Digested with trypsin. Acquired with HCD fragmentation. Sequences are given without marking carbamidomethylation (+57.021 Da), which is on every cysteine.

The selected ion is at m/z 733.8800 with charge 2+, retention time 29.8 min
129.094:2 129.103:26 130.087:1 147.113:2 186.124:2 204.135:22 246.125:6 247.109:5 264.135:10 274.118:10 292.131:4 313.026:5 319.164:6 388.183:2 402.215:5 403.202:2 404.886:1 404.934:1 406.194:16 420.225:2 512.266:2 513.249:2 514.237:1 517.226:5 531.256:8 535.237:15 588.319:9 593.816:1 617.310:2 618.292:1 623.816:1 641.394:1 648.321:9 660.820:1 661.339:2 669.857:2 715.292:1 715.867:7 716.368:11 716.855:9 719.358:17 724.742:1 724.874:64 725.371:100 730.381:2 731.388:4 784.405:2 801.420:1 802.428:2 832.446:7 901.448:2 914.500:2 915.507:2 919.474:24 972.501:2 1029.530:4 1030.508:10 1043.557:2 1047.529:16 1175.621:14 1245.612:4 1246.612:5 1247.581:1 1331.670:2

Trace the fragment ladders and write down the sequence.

Since the precursor at m/z 733.8800 has charge 2+, its neutral mass is 1465.745 Da.

y series (read from the C-terminus; start 19.018, water plus a proton):
y1 147.113: +128.095 = K
y2 204.135: +57.022 = G
y3 319.164: +115.029 = D
y4 406.194: +87.030 = S
y5 535.237: +129.043 = E
y6 648.321: +113.084 = L/I
y7 719.358: +71.037 = A
y8 832.446: +113.088 = L/I
y9 919.474: +87.028 = S
y10 1047.529: +128.055 = Q
y11 1175.621: +128.092 = K
Beyond the last y ion, up to the whole peptide (MH+): 291.13 = maybe Q + Y; order not shown

b ions, from the N-terminus, starting at a proton (1.007):
b2 292.131: +291.124 = maybe Q + Y; order not shown
b3 420.225: +128.094 = K

Sequence with mass gaps: (291.124 Da)KQSLALESDGK. Each L may be isoleucine.

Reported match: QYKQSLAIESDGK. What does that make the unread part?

- QY: calculated 291.122, observed 291.124
Whole peptide: calculated 1465.741 Da, measured 1465.745.

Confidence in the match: near certain, 99%
Ions assigned:
129.103,y1-H2O+
130.087,y1-NH3+
147.113,y1+
186.124,y2-H2O+
204.135,y2+
264.135,a2+
274.118,b2-H2O+
292.131,b2+
319.164,y3+
388.183,y4-H2O+
402.215,b3-H2O+
403.202,b3-NH3+
406.194,y4+
420.225,b3+
517.226,y5-H2O+
531.256,b4-NH3+
535.237,y5+
588.319,y11++
617.310,b5-H2O+
618.292,b5-NH3+
648.321,y6+
660.820,b12++
661.339,y12-NH3++
669.857,y12++
719.358,y7+
724.874,precursor-H2O++
725.371,precursor-NH3++
730.381,b6-H2O+
801.420,b7-H2O+
832.446,y8+
919.474,y9+
1029.530,y10-H2O+
1030.508,y10-NH3+
1043.557,b9-H2O+
1047.529,y10+
1175.621,y11+
1245.612,b11-H2O+
1246.612,b11-NH3+